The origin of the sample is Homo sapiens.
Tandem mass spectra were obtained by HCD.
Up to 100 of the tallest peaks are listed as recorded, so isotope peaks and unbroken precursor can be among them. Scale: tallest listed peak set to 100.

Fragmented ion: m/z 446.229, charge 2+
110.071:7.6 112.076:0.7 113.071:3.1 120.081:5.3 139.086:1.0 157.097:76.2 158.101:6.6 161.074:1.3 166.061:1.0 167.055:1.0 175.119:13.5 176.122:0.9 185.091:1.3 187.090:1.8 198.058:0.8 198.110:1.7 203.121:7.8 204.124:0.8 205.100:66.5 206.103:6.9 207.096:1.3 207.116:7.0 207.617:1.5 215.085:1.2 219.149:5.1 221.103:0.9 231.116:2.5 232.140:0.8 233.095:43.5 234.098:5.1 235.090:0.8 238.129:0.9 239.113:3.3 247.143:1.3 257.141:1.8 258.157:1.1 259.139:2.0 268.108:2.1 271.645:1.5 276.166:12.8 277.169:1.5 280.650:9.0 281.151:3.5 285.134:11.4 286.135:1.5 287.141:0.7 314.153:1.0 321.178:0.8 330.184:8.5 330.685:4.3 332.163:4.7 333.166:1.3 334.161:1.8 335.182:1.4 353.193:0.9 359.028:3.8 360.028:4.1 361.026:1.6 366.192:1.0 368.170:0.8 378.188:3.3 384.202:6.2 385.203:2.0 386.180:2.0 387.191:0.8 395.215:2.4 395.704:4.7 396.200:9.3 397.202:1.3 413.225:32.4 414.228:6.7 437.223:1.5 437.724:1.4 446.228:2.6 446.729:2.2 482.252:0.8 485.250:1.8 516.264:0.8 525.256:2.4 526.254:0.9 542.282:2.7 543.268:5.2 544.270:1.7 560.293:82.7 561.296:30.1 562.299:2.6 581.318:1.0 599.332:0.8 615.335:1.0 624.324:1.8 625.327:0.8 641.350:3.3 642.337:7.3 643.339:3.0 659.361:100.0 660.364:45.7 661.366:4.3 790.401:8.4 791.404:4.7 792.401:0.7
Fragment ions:
m/z 175.119: y1 +R
m/z 276.166: y2 +T
m/z 413.225: y3 +H
m/z 560.293: y4 +F
m/z 280.650: y4++
m/z 659.361: y5 +V
m/z 330.184: y5++
m/z 790.401: y6 +M
m/z 395.704: y6++
m/z 233.095: b2 +TM
m/z 332.163: b3 +V
m/z 258.157: y2-H2O
m/z 259.139: y2-NH3
m/z 395.215: y3-H2O
m/z 396.200: y3-NH3
m/z 542.282: y4-H2O
m/z 543.268: y4-NH3
m/z 271.645: y4-H2O++
m/z 641.350: y5-H2O
m/z 642.337: y5-NH3
m/z 321.178: y5-H2O++
m/z 387.191: y6-NH3++
m/z 215.085: b2-H2O
m/z 314.153: b3-H2O
m/z 205.100: a2
m/z 437.223: p-H2O++
m/z 446.228: p++
m/z 203.121: int(MV-CO)
m/z 219.149: int(VF-CO)
m/z 221.103: int(HT-H2O)
m/z 231.116: int(MV)
m/z 239.113: int(HT)
m/z 247.143: int(VF)
m/z 257.141: int(FH-CO)
m/z 285.134: int(FH)
m/z 368.170: int(FHT-H2O)
m/z 384.202: int(VFH)
m/z 386.180: int(FHT)
m/z 485.250: int(VFHT)
m/z 110.071: immonium H
m/z 120.081: immonium F
m/z 176.122: y1 iso1
m/z 204.124: int(MV-CO) iso1
m/z 206.103: a2 iso1
m/z 234.098: b2 iso1
m/z 277.169: y2 iso1
m/z 281.151: y4++ iso1
m/z 286.135: int(FH) iso1
m/z 330.685: y5++ iso1
m/z 333.166: b3 iso1
m/z 385.203: int(VFH) iso1
m/z 397.202: y3-NH3 iso1
m/z 414.228: y3 iso1
m/z 437.724: p-H2O++ iso1
m/z 446.729: p++ iso1
m/z 544.270: y4-NH3 iso1
m/z 561.296: y4 iso1
m/z 562.299: y4 iso2
m/z 643.339: y5-NH3 iso1
m/z 660.364: y5 iso1
m/z 661.366: y5 iso2
m/z 791.404: y6 iso1
m/z 792.401: y6 iso2
Candidate: TMVFHTR (confidence 99%)
Molecular formula: C39H62N12O10S | Theoretical neutral mass: 890.4433 Da | Bond coverage: 6 of 6 | Protein: Beta-1,4-galactosyltransferase 4 (B4GALT4, O60513) | Location: 285-291 | Protein's organism: Homo sapiens | Observed mass: 890.443 Da | Residues the ladder does not order: none